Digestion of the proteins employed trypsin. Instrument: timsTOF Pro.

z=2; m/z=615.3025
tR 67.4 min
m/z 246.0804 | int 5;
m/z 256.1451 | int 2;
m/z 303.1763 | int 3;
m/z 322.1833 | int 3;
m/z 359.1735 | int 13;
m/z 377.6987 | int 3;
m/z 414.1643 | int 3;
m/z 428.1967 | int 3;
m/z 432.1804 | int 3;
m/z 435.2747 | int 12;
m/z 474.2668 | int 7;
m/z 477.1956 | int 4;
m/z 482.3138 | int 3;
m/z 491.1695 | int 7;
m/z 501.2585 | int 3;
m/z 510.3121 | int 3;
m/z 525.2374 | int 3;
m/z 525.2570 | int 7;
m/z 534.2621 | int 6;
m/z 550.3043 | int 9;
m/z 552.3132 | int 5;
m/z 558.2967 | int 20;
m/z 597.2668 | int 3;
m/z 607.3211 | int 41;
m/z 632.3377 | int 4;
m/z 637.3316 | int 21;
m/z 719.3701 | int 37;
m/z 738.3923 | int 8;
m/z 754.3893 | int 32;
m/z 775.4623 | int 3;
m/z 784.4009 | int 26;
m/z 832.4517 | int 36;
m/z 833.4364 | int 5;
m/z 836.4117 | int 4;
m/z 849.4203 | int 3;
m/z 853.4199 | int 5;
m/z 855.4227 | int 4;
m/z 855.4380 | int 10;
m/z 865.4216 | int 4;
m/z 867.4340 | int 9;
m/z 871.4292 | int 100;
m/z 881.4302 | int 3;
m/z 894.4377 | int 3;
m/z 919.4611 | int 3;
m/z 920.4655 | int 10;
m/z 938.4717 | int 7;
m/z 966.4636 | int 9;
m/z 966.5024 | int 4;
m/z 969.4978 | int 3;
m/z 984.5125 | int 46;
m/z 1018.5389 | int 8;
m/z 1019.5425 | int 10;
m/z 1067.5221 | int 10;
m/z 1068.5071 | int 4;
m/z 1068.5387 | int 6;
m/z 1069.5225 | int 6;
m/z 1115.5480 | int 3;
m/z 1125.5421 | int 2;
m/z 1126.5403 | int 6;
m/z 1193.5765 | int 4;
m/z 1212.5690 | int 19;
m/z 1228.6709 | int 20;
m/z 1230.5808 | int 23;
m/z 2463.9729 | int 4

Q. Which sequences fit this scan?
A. NMISFYDLAR (secure)

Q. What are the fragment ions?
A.
| m/z | ion |
|---|---|
| 871.4292 | y7 |
| 984.5125 | y8 |
| 784.4009 | y6 |
| 637.3316 | y5 |
| 359.1735 | b3 |
| 474.2668 | y4 |
| 853.4199 | y7-H2O |
| 966.5024 | y8-H2O |
| 1115.5480 | y9 |
| 428.1967 | b4-H2O |

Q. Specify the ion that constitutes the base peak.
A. The m/z 871.4292 peak is y7, meaning the last 7 residues (SFYDLAR), charge 1+.

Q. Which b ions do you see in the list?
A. b3.